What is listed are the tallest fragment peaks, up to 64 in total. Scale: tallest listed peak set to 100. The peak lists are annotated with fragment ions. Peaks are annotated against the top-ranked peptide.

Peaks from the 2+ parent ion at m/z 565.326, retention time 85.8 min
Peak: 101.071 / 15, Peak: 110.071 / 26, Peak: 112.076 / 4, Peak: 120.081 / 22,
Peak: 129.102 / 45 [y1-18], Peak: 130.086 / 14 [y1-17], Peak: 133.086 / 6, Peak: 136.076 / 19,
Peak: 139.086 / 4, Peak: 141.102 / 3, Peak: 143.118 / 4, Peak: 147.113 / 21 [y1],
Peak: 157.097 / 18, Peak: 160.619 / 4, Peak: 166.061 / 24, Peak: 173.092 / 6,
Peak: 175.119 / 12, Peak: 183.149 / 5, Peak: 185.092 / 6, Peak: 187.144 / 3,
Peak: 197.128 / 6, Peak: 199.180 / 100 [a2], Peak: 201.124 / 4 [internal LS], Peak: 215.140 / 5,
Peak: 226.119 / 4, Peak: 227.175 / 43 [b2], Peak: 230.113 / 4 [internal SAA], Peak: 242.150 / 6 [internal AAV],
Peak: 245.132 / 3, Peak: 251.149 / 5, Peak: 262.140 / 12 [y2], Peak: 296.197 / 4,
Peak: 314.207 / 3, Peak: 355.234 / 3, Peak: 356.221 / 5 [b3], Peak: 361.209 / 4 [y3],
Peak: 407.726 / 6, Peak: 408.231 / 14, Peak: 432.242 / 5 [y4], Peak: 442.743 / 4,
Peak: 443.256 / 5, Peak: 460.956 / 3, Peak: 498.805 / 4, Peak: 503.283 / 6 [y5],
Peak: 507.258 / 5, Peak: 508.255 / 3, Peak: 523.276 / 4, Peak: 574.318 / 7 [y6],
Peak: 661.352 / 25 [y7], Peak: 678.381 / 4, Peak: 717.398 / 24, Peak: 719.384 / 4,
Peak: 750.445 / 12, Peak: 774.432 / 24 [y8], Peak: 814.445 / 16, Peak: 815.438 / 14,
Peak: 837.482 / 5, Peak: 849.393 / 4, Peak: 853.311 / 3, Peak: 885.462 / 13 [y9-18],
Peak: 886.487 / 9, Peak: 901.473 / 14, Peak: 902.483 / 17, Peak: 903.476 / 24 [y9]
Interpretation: LLQ[+0.9840]LSAAAVDK
How sure: 0.99
Calculated mass: 1128.6390 Da; Share of listed intensity explained: 48%; Protein: A-kinase anchor protein 3 (AKAP3, O75969); Protein positions: 803-813; Organism: Homo sapiens; Precursor neutral mass: 1128.637 Da; Order taken from the database: none

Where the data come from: The specimen is from Homo sapiens. Recorded for this sample: material: ejaculated spermatozoa. Digestion of the proteins employed trypsin. Acquired with HCD fragmentation.